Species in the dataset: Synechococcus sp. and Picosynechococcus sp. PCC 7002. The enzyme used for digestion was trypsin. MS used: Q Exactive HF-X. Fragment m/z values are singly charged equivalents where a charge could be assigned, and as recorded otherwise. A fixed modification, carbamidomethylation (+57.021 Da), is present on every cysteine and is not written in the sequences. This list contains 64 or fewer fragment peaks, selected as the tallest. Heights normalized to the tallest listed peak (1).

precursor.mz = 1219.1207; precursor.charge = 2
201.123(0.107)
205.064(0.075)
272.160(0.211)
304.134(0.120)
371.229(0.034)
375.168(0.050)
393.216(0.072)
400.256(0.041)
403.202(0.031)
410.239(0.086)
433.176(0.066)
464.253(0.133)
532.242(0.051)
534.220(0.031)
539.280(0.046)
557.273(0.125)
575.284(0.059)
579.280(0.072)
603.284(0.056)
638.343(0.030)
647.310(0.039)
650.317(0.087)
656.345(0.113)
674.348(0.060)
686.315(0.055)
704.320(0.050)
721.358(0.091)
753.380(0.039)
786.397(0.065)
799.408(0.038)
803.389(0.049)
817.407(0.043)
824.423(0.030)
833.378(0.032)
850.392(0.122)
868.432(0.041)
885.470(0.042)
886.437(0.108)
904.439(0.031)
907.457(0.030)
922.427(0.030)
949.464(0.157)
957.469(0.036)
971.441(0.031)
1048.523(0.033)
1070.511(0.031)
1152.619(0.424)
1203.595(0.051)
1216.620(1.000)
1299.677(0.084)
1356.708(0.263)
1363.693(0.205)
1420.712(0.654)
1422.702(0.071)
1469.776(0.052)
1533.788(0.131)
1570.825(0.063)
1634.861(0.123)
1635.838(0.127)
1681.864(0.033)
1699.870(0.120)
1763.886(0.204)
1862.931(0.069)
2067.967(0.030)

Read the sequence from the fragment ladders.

From precursor m/z 1219.1207 and charge 2+, the neutral mass comes to 2436.227 Da.

y ladder from the C-terminus, baseline water + proton = 19.018:
y ion 393.216: +374.198 = a stretch that the mass alone does not identify
y ion 464.253: +71.037 = A
y ion 579.280: +115.027 = D
y ion 650.317: +71.037 = A
y ion 721.358: +71.041 = A
y ion 850.392: +129.034 = E
y ion 949.464: +99.072 = V
y ion 1048.523: +99.059 = V
y ion 1216.620: +168.097 = a gap that fits A + P (order open)
y ion 1363.693: +147.073 = F
y ion 1420.712: +57.019 = G
y ion 1533.788: +113.076 = L/I
y ion 1763.886: +230.098 = a gap that fits E + T, or M + V (order open)
End of the y ladder to MH+: 673.35 = a stretch that the mass alone does not identify

We read the b series from the N-terminus, starting from a proton (1.007):
b2 201.123: +200.116 = a gap that fits L/I + S, or T + V (order open)
b3 272.160: +71.037 = A
b4 371.229: +99.069 = V
b6 575.284: +204.055 = a gap that fits G + M(+15.99) (order open)
b7 674.348: +99.064 = V
b8 803.389: +129.041 = E
b9 904.439: +101.050 = T

Partial sequence: <gap 200.116>AV<gap 204.055>VETLGF<gap 168.097>VVEAADA<gap 374.198>. Any L could be I.

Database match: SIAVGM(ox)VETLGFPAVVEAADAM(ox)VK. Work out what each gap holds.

- SI: calculated 200.116, observed 200.116
- GM(ox): calculated 204.057, observed 204.055
- PA: calculated 168.090, observed 168.097
- M(ox)VK: calculated 374.199, observed 374.198
The peptide's calculated mass is 2436.228 Da.

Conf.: 0.99
Ion assignments:
1216.620	y12
1420.712	y14
1152.619	y12-CH4SO
1356.708	y14-CH4SO
272.160	b3
1363.693	y13
1763.886	y17
949.464	y9
464.253	y4
1533.788	y15
557.273	b6-H2O
1634.861	y16
850.392	y8
304.134	int(VGM(ox))
656.345	b7-H2O
886.437	b9-H2O
201.123	b2
721.358	y7
650.317	y6
410.239	b5-H2O
205.064	int(GM(ox))
393.216	y3
579.280	y5
1862.931	y18
433.176	int(GM(ox)VE)
786.397	y8-CH4SO
674.348	b7
575.284	b6
1203.595	b12-H2O
375.168	int(AVGM(ox))
704.320	y7-NH3
803.389	b8
885.470	y9-CH4SO
400.256	y4-CH4SO
371.229	b4
1048.523	y10
833.378	y8-NH3
403.202	int(VGM(ox)V)
904.439	b9